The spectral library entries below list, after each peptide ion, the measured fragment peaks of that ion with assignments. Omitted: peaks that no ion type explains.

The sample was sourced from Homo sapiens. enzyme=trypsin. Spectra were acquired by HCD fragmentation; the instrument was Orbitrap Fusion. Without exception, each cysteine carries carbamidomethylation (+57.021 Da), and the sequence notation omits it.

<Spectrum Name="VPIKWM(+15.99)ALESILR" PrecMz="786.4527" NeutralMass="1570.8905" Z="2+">
<mzs>159.091 169.133 175.119 183.149 197.128 211.144 242.186 288.202 292.201 310.212 339.238 438.307 488.318 525.317 567.803 596.391 599.850 606.376 617.362 622.844 623.339 624.387 631.849 656.390 688.391 704.918 707.419 727.914 730.444 736.917 754.453 777.447 801.482 884.519 948.517 955.543 1020.581 1070.598 1084.589 1134.595 1198.693 1262.691 1311.775 1375.774 1379.786 1397.776 1408.826 1472.832</mzs>
<intensities>33 148 85 103 280 78 63 15 15 116 179 125 100 71 16 16 157 65 76 11 18 98 412 19 69 189 32 18 99 504 443 41 314 452 291 18 12 999 15 656 285 254 212 165 17 11 19 32</intensities>
<label>"imm(W)" "a2" "y1" "internal-PI-CO" "b2" "internal-PI" "internal-IK" "y2" "b3-H2O" "b3" "internal-PIK" "b4" "y4" "internal-PIKW" "y9++" "a5" "y10-CH4SO++" "b5-H2O" "y5" "y10-H2O++" "y10-NH3++" "b5" "y10++" "y11-CH4SO++" "y11++" "y12-CH4SO++" "b6-CH4SO" "y12-H2O++" "y6" "y12++" "prec-CH4SO++" "prec-H2O++" "y7" "y8-CH4SO" "y8" "b8" "b9-CH4SO" "y9-CH4SO" "b9" "y9" "y10-CH4SO" "y10" "y11-CH4SO" "y11" "b12-H2O" "b12" "y12-CH4SO" "y12"</label>
</Spectrum>
Chance of being right: 0.99